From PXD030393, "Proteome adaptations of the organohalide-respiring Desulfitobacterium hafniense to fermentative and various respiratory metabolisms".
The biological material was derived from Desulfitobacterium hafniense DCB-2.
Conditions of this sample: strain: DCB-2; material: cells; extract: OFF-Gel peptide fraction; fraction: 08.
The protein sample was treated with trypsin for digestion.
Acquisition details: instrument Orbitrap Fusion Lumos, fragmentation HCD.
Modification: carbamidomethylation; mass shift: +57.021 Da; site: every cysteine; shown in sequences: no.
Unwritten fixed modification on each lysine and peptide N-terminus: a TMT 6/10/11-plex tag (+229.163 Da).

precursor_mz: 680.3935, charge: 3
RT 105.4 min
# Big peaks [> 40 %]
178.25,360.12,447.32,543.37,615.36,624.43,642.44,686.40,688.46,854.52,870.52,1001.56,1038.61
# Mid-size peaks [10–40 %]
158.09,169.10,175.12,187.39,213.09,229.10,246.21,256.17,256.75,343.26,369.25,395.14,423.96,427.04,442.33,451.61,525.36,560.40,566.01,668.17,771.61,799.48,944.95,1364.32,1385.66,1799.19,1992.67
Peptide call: IVTVPDM[Oxidation]PAALAALQAGR, 0.99
Modifications: oxidation on M7
Theoretical neutral mass: 2038.1448 Da
Precursor mass error: +6.8 ppm
Cleavages seen: 11 of 17
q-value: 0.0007
From protein: Ectoine/hydroxyectoine ABC transporter solute-binding protein (Dhaf_0746, B8FW24)
Residues: 182-199
Taxon: Desulfitobacterium hafniense
Peaks accounted for: {"158.09": "y1-17", "169.10": "int. PA", "175.12": "y1", "213.09": "int. PD", "256.17": "int. AAL", "343.26": "b1", "360.12": "int. PDM[Oxidation]", "369.25": "int. LAAL", "442.33": "b2", "525.36": "b3-18", "543.37": "b3", "615.36": "y6", "624.43": "b4-18", "642.44": "b4", "686.40": "y7", "799.48": "y8", "854.52": "b6", "870.52": "y9", "1001.56": "b7", "1038.61": "y11"}